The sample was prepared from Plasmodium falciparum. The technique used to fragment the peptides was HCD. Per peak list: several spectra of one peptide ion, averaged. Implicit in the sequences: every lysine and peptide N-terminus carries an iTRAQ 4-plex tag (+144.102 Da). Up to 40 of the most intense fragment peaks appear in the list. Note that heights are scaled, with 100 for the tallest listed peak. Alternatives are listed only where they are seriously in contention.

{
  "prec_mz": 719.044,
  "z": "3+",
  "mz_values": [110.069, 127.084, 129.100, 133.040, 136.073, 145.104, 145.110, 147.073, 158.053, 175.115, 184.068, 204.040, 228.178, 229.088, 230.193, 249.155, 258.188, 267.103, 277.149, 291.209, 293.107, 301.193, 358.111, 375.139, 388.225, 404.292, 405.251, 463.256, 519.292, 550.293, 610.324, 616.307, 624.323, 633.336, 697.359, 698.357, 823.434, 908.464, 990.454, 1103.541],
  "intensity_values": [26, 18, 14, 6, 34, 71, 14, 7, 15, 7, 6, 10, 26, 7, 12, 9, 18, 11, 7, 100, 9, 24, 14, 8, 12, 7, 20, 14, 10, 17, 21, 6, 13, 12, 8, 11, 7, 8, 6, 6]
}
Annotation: 291.209 y_1 +K; 405.251 y_2 +N; 519.292 y_3 +N; 633.336 y_4 +N; 908.464 y_6 +FQ; 258.188 b_1 +L; 550.293 b_3 +YE; 697.359 b_4 +F; 624.323 b_7++ +YKD; 388.225 y_2-NH3; 616.307 y_4-NH3; 230.193 a_1; 229.088 int NN; 293.107 int YE; 698.357 int FYKD; 136.073 immonium Y; 145.110 intact tag
Proposed peptide: LYEFYKDFQNNNK
Confidence: confident, 99%
Formula: C92[13C]9H147N22[15N]3O27
Theoretical neutral mass: 2154.1111 Da
Order not shown by the fragments: Y2-E3, Y5-D7, F8-Q9